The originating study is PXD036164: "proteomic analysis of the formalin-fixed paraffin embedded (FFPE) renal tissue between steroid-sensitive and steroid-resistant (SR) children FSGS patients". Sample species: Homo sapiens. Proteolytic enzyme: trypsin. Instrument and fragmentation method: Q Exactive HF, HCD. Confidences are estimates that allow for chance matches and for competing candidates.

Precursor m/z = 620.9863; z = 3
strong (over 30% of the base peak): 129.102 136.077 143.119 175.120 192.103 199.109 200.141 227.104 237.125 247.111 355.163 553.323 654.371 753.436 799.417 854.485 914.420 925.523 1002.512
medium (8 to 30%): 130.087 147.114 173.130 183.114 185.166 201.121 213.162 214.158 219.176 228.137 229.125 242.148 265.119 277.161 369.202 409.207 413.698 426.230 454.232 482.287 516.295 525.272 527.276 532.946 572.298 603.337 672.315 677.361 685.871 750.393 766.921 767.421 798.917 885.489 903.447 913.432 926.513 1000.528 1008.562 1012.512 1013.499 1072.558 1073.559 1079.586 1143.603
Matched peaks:
- 136.077: Y immonium
- 175.120: y1
- 237.125: a2
- 247.111: b2-18
- 265.119: b2
- 277.161: y4^2+
- 355.163: int PEQ
- 369.202: y2
- 454.232: int PEQV
- 482.287: y3
- 525.272: int PEQVA
- 532.946: y14^3+
- 553.323: y4
- 572.298: y10^2+
- 654.371: y5
- 677.361: y12-17^2+
- 685.871: y12^2+
- 750.393: y13^2+
- 753.436: y6
- 766.921: y14-64^2+
- 767.421: y14-64^2+ iso1
- 798.917: y14^2+
- 799.417: y14^2+ iso1
- 854.485: y7
- 925.523: y8
- 1008.562: y9-64
- 1072.558: y9
- 1143.603: y10
Top candidate: YTPEQVAM(ox)ATVTALH(cam)R 0.90
Modified residues: oxidation on M8 and carbamidomethylation on H15
Formula: C80H129N23O26S
Precursor mass error: +9.2 ppm
Explained intensity: 51%
Bonds covered: 13 of 15
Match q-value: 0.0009
Precursor neutral mass: 1859.937 Da
Residues the ladder does not order: Y1-T2, Q5-V6